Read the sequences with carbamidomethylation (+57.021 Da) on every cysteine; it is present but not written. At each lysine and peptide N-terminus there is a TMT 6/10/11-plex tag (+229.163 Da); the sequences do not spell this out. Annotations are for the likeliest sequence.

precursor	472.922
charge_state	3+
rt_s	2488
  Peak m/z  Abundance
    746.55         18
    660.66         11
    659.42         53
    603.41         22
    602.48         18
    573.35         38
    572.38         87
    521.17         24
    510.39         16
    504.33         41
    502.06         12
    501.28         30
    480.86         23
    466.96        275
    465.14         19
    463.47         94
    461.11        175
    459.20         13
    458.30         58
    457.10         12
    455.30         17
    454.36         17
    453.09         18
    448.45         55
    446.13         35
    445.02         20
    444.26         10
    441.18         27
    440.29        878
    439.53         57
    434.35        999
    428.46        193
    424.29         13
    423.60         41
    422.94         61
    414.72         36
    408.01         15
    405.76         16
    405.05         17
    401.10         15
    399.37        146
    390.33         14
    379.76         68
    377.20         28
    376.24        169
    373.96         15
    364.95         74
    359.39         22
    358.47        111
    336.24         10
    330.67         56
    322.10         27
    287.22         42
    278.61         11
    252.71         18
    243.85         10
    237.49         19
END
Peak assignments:
y1 +K 376.24
y2 +Q 504.33
y4 2+ +SS[Phospho] 379.76
b3 +ATV 501.28
b4 +A 572.38
b5 +S 659.42
prec-H3PO4 3+ 440.29
prec-H2O 3+ 466.96
y1 iso1 377.20
Leading candidate: ATVASSS[Phospho]QK (fairly high); else ATVASS[Phospho]SQK (very low)
Positional isomers that this scan does not fully resolve.
Modified residues: phosphorylation on S7
Calculated mass: 1415.7427 Da
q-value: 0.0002
Neutral mass: 1415.744 Da

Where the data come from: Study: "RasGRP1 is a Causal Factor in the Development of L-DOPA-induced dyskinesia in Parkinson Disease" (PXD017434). Taxonomy: Mus musculus. Sample details: material: striatum; treatment: L-DOPA; extract: phosphopeptide enrichment (Fe-NTA). The protease used was trypsin. Recorded with CID fragmentation (instrument: Orbitrap Fusion). Fragment masses are of low resolution, good to about 0.5 m/z.